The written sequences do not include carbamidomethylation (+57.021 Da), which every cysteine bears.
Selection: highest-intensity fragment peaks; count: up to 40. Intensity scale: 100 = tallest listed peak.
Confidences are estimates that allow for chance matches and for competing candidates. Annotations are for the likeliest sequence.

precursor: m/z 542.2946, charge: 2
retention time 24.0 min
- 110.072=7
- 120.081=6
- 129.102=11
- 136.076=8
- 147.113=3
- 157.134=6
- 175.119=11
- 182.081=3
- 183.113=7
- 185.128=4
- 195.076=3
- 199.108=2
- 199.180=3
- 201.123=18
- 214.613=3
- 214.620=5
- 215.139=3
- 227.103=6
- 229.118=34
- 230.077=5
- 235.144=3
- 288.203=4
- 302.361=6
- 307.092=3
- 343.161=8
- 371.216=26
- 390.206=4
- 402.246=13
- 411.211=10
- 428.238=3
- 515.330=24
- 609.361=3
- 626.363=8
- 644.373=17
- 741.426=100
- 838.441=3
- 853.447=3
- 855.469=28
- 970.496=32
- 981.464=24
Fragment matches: 175.119 y(1) +R; 288.203 y(2) +L; 402.246 y(3) +N; 515.330 y(4) +I; 644.373 y(5) +E; 741.426 y(6) +P; 371.216 y(6)^2; 855.469 y(7) +N; 428.238 y(7)^2; 970.496 y(8) +D; 229.118 b(2) +ID; 343.161 b(3) +N; 626.363 y(5)-H2O; 838.441 y(7)-NH3; 201.123 a(2); 199.108 int(PE-CO); 227.103 int(PE); 230.077 int(DN)
Likeliest peptide: IDNPEINLR
Conf.: 0.99
Error: +2.4 ppm; Intensity explained: 73%; Bond coverage: 8 of 8; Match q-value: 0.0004; Residues whose order the peaks leave open: none

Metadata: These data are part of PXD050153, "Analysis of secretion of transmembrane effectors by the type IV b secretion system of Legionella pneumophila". Taxon: Legionella pneumophila. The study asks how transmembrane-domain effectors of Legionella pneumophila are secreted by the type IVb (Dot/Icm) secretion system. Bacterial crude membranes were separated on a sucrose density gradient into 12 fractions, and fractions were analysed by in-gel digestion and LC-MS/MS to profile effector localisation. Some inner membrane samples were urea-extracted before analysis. The digesting enzyme was trypsin. MS2 spectra: HCD, acquired on Q Exactive.